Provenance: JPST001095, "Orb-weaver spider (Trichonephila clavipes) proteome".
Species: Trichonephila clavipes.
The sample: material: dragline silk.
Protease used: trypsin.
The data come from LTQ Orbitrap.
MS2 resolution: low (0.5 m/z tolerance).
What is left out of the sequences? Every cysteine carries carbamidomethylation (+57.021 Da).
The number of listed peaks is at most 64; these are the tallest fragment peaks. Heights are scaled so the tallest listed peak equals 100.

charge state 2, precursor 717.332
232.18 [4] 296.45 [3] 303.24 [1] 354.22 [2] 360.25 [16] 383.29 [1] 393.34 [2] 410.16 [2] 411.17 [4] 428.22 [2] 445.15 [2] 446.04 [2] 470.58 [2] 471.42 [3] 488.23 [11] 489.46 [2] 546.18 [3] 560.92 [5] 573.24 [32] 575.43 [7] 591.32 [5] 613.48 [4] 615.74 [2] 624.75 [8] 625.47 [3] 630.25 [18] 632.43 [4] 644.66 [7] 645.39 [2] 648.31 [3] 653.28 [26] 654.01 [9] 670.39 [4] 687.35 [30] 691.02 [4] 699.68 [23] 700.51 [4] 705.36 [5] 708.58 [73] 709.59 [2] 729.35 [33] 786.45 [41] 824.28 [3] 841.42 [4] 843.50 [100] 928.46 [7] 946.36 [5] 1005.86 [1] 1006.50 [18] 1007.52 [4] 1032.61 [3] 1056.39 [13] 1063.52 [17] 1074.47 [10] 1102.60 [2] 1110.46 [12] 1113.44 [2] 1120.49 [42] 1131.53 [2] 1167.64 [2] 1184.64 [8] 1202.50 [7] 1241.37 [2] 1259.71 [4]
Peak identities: 232.18 [y2]; 303.24 [y3]; 360.25 [y4]; 488.23 [y5]; 575.43 [y6]; 632.43 [y7]; 729.35 [y8]; 786.45 [y9]; 843.50 [y10]; 1006.50 [y11]; 1063.52 [y12]; 1120.49 [y13]; 560.92 [y13++]; 624.75 [y14++]; 653.28 [y15++]; 428.22 [b6]; 591.32 [b7]; 648.31 [b8]; 705.36 [b9]; 946.36 [b12]; 1074.47 [b13]; 1131.53 [b14]; 1202.50 [b15]; 1102.60 [y13-H2O]; 354.22 [b5-NH3]; 410.16 [b6-H2O]; 411.17 [b6-NH3]; 573.24 [b7-H2O]; 630.25 [b8-H2O]; 687.35 [b9-H2O]; 841.42 [b11-H2O]; 928.46 [b12-H2O]; 1056.39 [b13-H2O]; 1113.44 [b14-H2O]; 1184.64 [b15-H2O]; 708.58 [prec-H2O++]; 1007.52 [y11 isotope]
Proposed peptide: GAGQGGYGGPGSQGAGR
Conf.: 99%
Mods: none
Formula: C57H88N22O22
Calculated monoisotopic mass: 1432.6444 Da
Backbone bonds with an ion: 14 of 16
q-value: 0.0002
Source protein: Major ampullate spidroin 1A variant 3 (MaSp1A3, A0A8X7BJJ3)